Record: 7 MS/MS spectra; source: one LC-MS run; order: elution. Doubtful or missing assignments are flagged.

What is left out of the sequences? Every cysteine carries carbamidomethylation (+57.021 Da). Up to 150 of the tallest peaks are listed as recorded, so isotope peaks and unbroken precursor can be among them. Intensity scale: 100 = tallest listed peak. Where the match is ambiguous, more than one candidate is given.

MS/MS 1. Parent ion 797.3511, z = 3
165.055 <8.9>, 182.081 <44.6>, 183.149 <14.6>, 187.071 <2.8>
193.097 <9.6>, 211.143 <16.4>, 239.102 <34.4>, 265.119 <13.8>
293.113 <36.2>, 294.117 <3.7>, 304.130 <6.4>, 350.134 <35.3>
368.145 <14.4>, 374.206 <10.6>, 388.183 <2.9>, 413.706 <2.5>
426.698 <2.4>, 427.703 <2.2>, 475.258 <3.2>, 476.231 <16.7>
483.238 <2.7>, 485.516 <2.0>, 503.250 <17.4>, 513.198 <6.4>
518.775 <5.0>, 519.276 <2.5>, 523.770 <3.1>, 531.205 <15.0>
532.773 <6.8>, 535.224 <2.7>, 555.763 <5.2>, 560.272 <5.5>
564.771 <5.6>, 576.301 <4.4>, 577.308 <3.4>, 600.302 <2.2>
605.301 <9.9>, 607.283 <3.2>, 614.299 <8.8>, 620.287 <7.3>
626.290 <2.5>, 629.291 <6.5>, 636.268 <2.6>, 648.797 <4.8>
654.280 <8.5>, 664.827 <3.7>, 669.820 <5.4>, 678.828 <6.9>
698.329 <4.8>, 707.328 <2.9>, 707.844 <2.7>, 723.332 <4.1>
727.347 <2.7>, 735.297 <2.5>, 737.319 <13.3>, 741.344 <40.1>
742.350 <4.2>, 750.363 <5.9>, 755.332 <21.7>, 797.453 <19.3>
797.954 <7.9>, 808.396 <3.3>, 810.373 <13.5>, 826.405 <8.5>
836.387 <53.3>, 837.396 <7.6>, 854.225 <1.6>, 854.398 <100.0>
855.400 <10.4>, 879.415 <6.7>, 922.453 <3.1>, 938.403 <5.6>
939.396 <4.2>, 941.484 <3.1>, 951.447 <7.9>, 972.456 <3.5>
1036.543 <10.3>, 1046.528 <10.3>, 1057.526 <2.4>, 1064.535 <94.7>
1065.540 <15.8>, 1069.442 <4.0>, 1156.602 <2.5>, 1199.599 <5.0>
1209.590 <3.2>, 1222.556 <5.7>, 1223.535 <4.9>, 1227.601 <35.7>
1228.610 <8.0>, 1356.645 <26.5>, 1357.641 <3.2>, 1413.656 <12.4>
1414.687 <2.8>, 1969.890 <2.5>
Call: ADHNESVANMVEDVESSGPTSSK 0.90
Annotation: 187.07: b2, 535.22: b10^2+, 576.30: y6, 577.31: y6 isotope, 735.30: b7-H2O, 750.36: y8, 810.37: y16-H2O^2+, 879.42: y9, 938.40: b9, 1069.44: b10, 1222.56: y12

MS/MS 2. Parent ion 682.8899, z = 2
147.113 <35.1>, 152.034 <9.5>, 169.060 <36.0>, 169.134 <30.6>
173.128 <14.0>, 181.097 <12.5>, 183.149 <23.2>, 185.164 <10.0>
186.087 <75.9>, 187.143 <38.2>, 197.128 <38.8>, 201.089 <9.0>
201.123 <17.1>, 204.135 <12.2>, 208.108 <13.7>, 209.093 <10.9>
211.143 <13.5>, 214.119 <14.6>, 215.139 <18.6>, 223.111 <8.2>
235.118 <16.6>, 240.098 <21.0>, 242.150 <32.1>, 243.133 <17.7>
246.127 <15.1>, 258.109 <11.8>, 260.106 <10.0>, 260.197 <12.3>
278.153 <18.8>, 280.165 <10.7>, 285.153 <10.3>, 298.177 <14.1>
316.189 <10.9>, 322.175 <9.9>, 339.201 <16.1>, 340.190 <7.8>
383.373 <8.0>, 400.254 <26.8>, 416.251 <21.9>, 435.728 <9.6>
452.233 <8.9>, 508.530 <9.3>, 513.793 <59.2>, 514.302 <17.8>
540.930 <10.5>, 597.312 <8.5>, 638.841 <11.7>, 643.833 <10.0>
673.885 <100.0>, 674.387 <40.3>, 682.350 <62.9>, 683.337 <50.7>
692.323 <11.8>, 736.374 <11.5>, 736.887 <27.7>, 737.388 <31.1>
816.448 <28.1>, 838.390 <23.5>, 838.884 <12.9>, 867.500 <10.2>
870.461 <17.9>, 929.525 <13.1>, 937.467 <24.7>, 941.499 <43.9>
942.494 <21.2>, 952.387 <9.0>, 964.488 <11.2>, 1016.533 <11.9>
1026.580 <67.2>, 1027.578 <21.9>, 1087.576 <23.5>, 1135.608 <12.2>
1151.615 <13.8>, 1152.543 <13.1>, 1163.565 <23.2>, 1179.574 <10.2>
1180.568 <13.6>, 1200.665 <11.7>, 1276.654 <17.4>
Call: QPIPLEQVEALK 0.90
Annotation: 147.11: y1, 208.11: b2-H2O, 209.09: b2-NH3, 260.20: y2, 322.18: b3-NH3, 339.20: b3, 513.79: y9^2+, 673.89: prec-H2O^2+, 674.39: prec-H2O^2+ isotope, 816.45: y7, 929.53: y8, 1016.53: b9-H2O, 1026.58: y9, 1027.58: y9 isotope, 1087.58: b10-H2O, 1200.67: b11-H2O

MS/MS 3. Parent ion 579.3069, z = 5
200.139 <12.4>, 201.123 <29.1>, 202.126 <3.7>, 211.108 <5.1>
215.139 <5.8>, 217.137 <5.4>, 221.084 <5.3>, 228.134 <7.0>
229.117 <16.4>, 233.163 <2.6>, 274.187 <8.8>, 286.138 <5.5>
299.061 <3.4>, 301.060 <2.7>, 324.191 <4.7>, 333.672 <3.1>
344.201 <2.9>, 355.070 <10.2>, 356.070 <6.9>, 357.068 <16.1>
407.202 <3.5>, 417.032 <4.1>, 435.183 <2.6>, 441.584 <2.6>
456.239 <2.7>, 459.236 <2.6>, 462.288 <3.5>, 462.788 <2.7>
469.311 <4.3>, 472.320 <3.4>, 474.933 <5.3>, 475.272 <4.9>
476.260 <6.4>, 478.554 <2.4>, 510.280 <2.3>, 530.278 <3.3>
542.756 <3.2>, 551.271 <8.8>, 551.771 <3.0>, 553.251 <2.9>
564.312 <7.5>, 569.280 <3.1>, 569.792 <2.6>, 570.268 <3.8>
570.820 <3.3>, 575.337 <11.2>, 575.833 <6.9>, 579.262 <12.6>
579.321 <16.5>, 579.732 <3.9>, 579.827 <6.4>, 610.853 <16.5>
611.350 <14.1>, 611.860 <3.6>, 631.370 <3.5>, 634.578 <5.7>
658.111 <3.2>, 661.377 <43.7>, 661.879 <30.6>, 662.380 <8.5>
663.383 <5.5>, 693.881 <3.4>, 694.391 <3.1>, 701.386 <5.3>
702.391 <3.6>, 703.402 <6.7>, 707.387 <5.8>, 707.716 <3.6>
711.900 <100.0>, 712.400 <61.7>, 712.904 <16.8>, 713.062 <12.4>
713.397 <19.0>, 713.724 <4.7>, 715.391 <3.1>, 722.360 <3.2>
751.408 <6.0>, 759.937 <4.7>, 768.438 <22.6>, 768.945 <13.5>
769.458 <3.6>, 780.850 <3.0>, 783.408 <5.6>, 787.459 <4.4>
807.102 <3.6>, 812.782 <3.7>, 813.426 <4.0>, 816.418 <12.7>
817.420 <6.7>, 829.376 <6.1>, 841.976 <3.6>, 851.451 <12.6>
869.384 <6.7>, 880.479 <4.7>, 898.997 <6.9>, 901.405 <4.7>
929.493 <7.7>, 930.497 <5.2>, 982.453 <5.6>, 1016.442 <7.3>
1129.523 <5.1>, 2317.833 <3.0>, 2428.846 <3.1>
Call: EVLDANNPDKNFLTTAIRPHGIFGPR 0.90
Annotation: 201.12: a2, 202.13: a2 isotope, 211.11: b2-H2O, 215.14: int. LT, 229.12: b2, 324.19: b3-H2O, 459.24: y4-NH3, 474.93: y13^3+, 475.27: y13^3+ isotope, 476.26: y4, 510.28: y9-NH3^2+, 575.34: y10^2+, 575.83: y10^2+ isotope, 610.85: y11^2+, 611.35: y11^2+ isotope, 661.38: y12^2+, 661.88: y12^2+ isotope, 662.38: y12^2+ 2nd isotope, 711.90: y13^2+, 712.40: y13^2+ isotope, 712.90: y13^2+ 2nd isotope, 713.06: y19^3+, 713.40: y19^3+ isotope, 759.94: y14-NH3^2+, 768.44: y14^2+, 768.95: y14^2+ isotope, 841.98: y15^2+, 880.48: y8, 899.00: y16^2+

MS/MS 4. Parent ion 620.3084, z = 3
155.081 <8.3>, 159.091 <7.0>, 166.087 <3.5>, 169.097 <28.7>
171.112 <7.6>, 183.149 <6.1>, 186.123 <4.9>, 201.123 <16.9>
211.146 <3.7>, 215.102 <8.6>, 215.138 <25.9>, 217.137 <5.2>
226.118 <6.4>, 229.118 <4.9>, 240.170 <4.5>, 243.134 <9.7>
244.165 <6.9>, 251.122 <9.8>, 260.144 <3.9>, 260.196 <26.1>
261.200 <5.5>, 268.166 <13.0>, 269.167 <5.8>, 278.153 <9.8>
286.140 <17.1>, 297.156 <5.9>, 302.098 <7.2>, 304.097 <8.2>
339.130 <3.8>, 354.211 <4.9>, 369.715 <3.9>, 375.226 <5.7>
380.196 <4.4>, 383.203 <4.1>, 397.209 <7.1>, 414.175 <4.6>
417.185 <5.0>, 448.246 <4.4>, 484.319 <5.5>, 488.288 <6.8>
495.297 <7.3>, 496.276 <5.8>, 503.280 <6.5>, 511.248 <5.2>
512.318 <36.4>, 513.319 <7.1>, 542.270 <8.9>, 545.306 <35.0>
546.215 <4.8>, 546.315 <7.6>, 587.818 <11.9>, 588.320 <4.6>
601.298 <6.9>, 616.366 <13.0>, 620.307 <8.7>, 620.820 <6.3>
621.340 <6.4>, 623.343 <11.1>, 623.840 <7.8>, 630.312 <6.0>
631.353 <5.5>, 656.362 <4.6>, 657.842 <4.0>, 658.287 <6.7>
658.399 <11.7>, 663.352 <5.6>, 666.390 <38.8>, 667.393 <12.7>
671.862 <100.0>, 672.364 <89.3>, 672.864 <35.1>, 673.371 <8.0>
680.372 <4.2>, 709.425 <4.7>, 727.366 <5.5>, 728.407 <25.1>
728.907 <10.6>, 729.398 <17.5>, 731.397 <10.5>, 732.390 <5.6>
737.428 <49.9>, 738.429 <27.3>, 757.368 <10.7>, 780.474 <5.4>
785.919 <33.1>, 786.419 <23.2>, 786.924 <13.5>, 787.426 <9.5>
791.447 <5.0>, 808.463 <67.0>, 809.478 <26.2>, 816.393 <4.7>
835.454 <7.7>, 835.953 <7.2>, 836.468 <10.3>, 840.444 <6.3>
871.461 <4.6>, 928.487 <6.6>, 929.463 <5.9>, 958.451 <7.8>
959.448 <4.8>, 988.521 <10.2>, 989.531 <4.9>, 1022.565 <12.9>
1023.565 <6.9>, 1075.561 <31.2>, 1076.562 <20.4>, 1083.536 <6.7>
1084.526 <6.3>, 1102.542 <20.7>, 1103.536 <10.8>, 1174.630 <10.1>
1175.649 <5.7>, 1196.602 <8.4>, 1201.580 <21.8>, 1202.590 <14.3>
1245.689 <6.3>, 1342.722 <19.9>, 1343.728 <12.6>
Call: MFEHLVNSNELGPIMK 0.90
Annotation: 251.12: a2, 260.14: y2-H2O, 278.15: y2, 488.29: y4, 545.31: y5, 620.31: prec^3+, 658.40: y6, 757.37: b6, 958.45: b8, 959.45: b8 isotope, 988.52: y9, 989.53: y9 isotope, 1084.53: y10-H2O, 1102.54: y10, 1103.54: y10 isotope

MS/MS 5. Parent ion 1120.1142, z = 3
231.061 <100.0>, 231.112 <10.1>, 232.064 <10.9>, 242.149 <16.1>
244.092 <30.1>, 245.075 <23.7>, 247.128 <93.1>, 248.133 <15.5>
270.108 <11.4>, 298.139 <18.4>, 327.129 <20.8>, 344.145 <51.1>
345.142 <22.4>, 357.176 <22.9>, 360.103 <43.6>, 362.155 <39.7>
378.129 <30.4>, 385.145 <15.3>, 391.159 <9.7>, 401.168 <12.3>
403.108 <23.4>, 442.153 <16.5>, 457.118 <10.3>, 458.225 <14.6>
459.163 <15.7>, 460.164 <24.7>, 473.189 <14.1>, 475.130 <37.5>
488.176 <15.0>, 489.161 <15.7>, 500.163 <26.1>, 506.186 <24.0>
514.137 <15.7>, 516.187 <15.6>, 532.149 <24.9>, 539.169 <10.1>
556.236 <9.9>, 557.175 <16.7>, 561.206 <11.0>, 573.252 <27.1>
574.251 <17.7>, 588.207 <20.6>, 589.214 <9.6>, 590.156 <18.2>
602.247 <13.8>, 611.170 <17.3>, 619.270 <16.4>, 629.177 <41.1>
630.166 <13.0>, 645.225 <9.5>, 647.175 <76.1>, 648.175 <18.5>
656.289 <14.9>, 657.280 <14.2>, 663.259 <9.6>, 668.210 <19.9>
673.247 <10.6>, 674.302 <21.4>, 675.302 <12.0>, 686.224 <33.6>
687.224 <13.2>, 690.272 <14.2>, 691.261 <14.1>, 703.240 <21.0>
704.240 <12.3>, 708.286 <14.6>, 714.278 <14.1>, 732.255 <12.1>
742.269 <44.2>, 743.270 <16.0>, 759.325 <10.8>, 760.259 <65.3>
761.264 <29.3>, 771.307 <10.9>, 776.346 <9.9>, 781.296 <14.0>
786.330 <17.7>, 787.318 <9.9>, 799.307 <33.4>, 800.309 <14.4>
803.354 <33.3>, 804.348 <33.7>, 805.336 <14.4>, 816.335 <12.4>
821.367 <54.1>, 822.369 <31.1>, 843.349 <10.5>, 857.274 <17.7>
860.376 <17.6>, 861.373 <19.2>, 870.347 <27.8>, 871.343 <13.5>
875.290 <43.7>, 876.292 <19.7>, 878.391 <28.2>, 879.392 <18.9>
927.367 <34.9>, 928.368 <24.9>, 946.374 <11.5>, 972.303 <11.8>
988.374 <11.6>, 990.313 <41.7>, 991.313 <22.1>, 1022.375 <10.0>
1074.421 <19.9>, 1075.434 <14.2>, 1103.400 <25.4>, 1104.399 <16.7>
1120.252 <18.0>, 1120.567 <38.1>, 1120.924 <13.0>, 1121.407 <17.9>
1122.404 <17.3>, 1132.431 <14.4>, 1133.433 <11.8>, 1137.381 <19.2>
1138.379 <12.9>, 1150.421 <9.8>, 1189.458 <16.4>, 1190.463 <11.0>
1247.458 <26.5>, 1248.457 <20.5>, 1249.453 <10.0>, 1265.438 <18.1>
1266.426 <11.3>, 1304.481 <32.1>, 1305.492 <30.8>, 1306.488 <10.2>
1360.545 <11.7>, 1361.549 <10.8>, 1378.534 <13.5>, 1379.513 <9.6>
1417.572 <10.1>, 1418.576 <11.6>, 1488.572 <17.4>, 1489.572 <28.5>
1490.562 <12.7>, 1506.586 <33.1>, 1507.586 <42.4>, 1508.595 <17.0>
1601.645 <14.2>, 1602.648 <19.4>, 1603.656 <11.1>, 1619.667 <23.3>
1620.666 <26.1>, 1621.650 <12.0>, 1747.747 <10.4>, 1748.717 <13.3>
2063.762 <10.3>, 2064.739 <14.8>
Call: INETDTFGPGDDDEIQFDDIGDDDEDIDDI 0.90
Annotation: 247.13: y2, 248.13: y2 isotope, 270.11: int. PGD, 327.13: int. GPGD, 344.15: y3-H2O, 345.14: int. NET, 357.18: b3, 360.10: int. DDE, 362.16: y3, 378.13: int. FDD, 391.16: int. QFD, 401.17: int. DDIG, 403.11: int. GDDD, 458.23: b4, 460.16: int. NETD, 473.19: int. DDEI, 475.13: int. DDDE, 500.16: int. PGDDD, 506.19: int. QFDD, 573.25: b5, 574.25: b5 isotope, 656.29: b6-H2O, 657.28: b6-NH3, 674.30: b6, 675.30: b6 isotope, 803.35: b7-H2O, 804.35: b7-NH3, 816.34: y7-H2O, 821.37: b7, 822.37: b7 isotope, 860.38: b8-H2O, 861.37: b8-NH3, 878.39: b8, 879.39: b8 isotope, 1103.40: y10-H2O, 1104.40: y10-H2O isotope, 1488.57: b14-H2O, 1489.57: b14-NH3, 1506.59: b14, 1507.59: b14 isotope, 1508.60: b14 2nd isotope, 1601.65: b15-H2O, 1602.65: b15-NH3, 1603.66: b15-NH3 isotope, 1619.67: b15, 1620.67: b15 isotope, 1747.75: b16

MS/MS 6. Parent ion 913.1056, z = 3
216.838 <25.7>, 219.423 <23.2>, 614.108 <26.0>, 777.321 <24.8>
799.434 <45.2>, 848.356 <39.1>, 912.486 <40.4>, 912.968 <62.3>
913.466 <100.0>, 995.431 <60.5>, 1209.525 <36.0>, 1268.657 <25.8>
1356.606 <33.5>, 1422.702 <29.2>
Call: DPSLVVTGEALDALFDVFADGEEAEK 0.60
Annotation: 777.32: y7, 848.36: y8, 995.43: y9, 1209.53: y11, 1268.66: b13, 1356.61: y12

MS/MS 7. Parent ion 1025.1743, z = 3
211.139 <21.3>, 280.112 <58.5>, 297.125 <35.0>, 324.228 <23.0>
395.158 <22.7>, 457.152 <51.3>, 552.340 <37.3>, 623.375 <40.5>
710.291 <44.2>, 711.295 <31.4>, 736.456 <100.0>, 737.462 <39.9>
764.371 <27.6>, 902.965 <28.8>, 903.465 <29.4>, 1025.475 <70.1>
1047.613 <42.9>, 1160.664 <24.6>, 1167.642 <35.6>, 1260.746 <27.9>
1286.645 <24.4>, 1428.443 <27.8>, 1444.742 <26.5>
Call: LPIIDLAPVDIGNTDQEFGIEIGPVCFM 0.90
Annotation: 211.14: b2, 297.13: y2, 324.23: b3, 457.15: y3, 552.34: b5, 623.38: int. PIIDLA, 710.29: y6, 711.30: y6 isotope, 736.46: b7, 737.46: b7 isotope, 1047.61: b10, 1160.66: b11

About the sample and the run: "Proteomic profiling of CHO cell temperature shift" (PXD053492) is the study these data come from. The biological material was derived from Cricetulus griseus. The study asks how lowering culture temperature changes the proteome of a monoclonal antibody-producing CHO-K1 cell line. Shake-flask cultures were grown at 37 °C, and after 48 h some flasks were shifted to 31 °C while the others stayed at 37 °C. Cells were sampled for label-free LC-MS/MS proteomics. Sample conditions: strain: CHO-K1 (monoclonal antibody producing); material: cells; medium: SFM-II; treatment: 37 °C (no shift). Proteolysis: trypsin. Instrument: Orbitrap Eclipse, HCD.